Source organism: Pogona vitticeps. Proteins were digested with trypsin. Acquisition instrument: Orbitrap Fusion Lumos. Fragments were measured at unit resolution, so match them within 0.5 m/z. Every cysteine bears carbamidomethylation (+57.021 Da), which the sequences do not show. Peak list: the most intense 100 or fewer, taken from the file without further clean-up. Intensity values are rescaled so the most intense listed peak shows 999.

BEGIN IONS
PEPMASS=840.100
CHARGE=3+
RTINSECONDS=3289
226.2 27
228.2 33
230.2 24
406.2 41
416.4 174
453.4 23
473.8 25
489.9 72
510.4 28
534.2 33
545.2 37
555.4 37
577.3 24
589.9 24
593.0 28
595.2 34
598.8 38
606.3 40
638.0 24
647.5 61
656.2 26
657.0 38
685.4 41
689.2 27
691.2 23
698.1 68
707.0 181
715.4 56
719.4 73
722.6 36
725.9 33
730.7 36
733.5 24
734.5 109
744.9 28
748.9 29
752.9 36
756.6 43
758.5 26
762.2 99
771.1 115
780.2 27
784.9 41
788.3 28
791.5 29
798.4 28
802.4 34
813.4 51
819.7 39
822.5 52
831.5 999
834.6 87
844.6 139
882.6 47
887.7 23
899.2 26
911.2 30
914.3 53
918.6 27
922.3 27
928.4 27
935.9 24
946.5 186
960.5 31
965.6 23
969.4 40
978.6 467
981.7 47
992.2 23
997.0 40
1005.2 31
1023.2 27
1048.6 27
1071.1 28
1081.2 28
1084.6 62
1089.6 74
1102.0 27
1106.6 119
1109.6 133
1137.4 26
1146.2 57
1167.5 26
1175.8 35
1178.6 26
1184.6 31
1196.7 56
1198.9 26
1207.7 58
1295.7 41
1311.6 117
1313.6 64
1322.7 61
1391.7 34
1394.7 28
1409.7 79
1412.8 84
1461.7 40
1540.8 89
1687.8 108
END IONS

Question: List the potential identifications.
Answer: KVPQGPPEIYSDTQFPSLQSTAK (99%)

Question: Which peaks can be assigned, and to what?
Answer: {"228.2": "b2", "406.2": "y4", "416.4": "y8++", "453.4": "b4", "510.4": "b5", "534.2": "y5", "555.4": "b10++", "598.8": "b11++", "707.0": "b13++", "734.5": "y7", "762.2": "b14-H2O++ or b14-NH3++", "771.1": "b14++", "813.4": "y8-H2O", "831.5": "y8", "844.6": "b15++", "946.5": "b9", "978.6": "y9", "1005.2": "y18++", "1106.6": "y10", "1109.6": "b10", "1146.2": "y21++", "1196.7": "b11", "1207.7": "y11", "1311.6": "b12", "1322.7": "y12", "1391.7": "y13-H2O", "1394.7": "b13-H2O", "1409.7": "y13", "1412.8": "b13", "1540.8": "b14", "1687.8": "b15"}

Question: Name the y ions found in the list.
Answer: y4, y5, y7, y8, y9, y10, y11, y12, y13, y18 and y21.